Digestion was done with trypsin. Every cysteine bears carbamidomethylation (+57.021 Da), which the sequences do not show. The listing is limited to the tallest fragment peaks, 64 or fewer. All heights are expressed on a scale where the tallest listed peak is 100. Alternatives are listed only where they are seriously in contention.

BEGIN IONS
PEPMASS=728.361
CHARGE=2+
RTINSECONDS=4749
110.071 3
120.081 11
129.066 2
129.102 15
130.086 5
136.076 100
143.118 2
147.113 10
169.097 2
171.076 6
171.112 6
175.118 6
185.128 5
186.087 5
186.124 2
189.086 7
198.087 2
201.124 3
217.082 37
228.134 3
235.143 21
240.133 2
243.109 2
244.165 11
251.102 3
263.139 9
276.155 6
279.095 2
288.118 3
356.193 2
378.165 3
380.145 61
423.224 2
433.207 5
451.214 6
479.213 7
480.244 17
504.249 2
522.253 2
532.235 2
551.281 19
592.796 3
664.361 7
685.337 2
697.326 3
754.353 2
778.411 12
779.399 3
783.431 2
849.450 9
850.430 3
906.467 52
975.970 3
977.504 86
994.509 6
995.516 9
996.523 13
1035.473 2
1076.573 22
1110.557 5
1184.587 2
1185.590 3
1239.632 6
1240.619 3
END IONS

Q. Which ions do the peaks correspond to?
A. immonium F = 120.081 | int AG = 129.066 | y1-H2O = 129.102 | y1-NH3 = 130.086 | immonium Y = 136.076 | int VA-CO = 143.118 | y1 = 147.113 | int VA = 171.112 | int IA = 185.128 | int AN = 186.087 | a2 = 189.086 | b2 = 217.082 | int NI = 228.134 | int YV-CO = 235.143 | int GAN = 243.109 | int DY-CO = 251.102 | int YV = 263.139 | y2 = 276.155 | int DY = 279.095 | int GANI = 356.193 | int DYV = 378.165 | b3 = 380.145 | y3 = 423.224 | b4 = 479.213 | y4 = 480.244 | b5-H2O = 532.235 | y5 = 551.281 | y6 = 664.361 | y7 = 778.411 | y8 = 849.450 | y9 = 906.467 | y10 = 977.504 | y11 = 1076.573 | y12 = 1239.632

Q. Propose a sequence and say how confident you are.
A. TDYVAGANIAGFEK
Probability: 99%
Other possibilities: none found

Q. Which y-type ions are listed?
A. y1, y2, y3, y4, y5, y6, y7, y8, y9, y10, y11 and y12.

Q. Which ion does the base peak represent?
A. Peak at m/z 136.076, assigned immonium Y: the immonium ion of tyrosine.

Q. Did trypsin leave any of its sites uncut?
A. Zero missed sites.